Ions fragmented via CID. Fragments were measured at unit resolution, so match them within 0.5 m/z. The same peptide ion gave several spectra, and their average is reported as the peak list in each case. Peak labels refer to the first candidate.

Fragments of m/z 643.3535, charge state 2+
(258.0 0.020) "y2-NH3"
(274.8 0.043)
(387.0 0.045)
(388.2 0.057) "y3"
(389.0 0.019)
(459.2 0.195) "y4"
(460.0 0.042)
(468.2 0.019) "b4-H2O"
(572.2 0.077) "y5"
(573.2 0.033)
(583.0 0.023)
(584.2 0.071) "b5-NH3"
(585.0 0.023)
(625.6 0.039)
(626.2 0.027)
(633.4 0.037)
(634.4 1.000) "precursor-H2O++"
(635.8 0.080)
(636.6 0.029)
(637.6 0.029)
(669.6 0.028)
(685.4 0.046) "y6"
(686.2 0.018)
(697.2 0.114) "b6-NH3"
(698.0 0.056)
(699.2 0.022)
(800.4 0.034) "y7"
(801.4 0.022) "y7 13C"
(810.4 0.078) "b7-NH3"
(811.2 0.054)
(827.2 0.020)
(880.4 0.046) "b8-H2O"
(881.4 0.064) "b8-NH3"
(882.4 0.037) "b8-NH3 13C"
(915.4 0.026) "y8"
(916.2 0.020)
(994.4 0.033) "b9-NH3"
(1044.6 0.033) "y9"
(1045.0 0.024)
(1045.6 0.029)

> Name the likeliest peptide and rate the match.
QLEDDLLALQK (0.99)